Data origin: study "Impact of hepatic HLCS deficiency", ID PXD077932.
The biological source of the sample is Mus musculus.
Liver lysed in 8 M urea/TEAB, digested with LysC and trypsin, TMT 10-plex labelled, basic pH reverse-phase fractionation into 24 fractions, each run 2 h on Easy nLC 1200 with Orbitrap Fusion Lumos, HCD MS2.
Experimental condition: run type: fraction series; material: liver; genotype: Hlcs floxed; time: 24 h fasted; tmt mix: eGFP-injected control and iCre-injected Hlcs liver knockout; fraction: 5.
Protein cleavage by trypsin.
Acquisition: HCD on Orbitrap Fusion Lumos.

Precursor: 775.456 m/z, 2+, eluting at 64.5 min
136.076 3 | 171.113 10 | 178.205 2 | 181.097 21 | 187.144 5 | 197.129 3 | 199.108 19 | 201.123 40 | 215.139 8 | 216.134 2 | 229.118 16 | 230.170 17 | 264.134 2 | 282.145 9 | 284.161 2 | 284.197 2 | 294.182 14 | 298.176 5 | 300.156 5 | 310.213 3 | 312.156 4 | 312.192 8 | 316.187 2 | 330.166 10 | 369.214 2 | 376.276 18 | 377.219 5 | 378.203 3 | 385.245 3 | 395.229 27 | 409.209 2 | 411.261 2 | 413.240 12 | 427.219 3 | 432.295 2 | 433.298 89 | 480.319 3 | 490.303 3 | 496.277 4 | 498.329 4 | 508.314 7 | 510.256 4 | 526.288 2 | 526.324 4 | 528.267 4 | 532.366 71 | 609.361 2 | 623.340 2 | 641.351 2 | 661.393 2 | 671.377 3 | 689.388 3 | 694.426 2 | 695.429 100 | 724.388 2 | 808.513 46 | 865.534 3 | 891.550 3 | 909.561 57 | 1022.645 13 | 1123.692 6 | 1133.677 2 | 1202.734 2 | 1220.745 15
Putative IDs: {"DITPTLTLYVGK[+229.1629]": "99%"}
Protein: Haptoglobin (Hp, Q61646) | Position in protein: 157-168 | Taxon: Mus musculus | Observed mass: 1548.897 Da | Order taken from the database: D1-I2
Peak identities: {"imm(Y)": 136.076, "int. TP-CO": 171.113, "int. TP-H2O": 181.097, "int. IT-CO": 187.144, "int. IT-H2O": 197.129, "int. TP": 199.108, "a2": 201.123, "int. IT": 215.139, "b2": 229.118, "intact tag": 230.170, "int. TPT-H2O": 282.145, "int. ITP-H2O": 294.182, "int. TLT-H2O": 298.176, "int. TPT": 300.156, "b3-H2O": 312.156, "int. ITP": 312.192, "int. TLT": 316.187, "b3": 330.166, "y1": 376.276, "int. TLY": 378.203, "b4-H2O": 409.209, "int. ITPT": 413.240, "b4": 427.219, "y2": 433.298, "b5-H2O": 510.256, "int. PTLTL": 526.324, "b5": 528.267, "y3": 532.366, "b6-H2O": 623.340, "b6": 641.351, "int. PTLTLY": 689.388, "y4": 695.429, "b7-H2O": 724.388, "y5": 808.513, "y6-H2O": 891.550, "y6": 909.561, "y7": 1022.645, "y8": 1123.692, "y9-H2O": 1202.734, "y9": 1220.745}